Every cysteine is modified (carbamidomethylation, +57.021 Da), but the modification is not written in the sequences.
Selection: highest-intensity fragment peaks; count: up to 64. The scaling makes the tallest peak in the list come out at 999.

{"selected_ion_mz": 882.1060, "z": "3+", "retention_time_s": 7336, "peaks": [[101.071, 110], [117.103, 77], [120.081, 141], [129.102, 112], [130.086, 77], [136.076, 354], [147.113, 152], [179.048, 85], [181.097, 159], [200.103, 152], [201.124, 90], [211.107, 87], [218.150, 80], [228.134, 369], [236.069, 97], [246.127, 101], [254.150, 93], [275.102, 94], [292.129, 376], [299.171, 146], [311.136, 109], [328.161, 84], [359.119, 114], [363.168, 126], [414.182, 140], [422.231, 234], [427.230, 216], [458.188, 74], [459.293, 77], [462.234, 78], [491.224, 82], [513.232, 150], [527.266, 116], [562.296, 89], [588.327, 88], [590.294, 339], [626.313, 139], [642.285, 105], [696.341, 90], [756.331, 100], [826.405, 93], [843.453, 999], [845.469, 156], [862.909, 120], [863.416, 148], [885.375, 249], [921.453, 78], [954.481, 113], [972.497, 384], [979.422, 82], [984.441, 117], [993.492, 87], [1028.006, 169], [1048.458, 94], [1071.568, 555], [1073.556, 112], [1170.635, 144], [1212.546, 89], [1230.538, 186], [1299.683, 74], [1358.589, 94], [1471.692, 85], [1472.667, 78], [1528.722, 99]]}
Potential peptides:
* VQAQYPGVCIN(deam)NEVVEPSAEQIAK [50%]
* VQAQYPGVCINN(deam)EVVEPSAEQIAK [40%]
The peaks do not settle the modification site.
Source protein: Histamine N-methyltransferase (HNMT, P50135)
Assignments, taking the likeliest candidate:
y8	843.453
y10	1071.568
y9	972.497
int(QY)	292.129
b2	228.134
Imm-Y	136.076
b5	590.294
y8^2	422.231
b4	427.230
y19^2	1028.006
y1	147.113
int(QA)	200.103
int(PSAEQ)	513.232
b3	299.171
y11	1170.635
int(PGVC)	414.182
int(PSAEQI)	626.313
int(AQY)	363.168
int(PGVCI)	527.266
int(N(deam)NE)	359.119
y9-H2O	954.481
y1-H2O	129.102
Imm-Q	101.071
b8-NH3	826.405
int(PGV)	254.150
y2-NH3	201.124
a5	562.296
b2-NH3	211.107
int(QAQ)	328.161
int(QAQY)	491.224
y2	218.150
y1-NH3	130.086
y4	459.293
y12	1299.683
int(N(deam)NEV)	458.188

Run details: Organism of origin: Homo sapiens. The sample: method: Q Exactive, LC-MS/MS. Cleaved with trypsin. How were the ions fragmented? By HCD.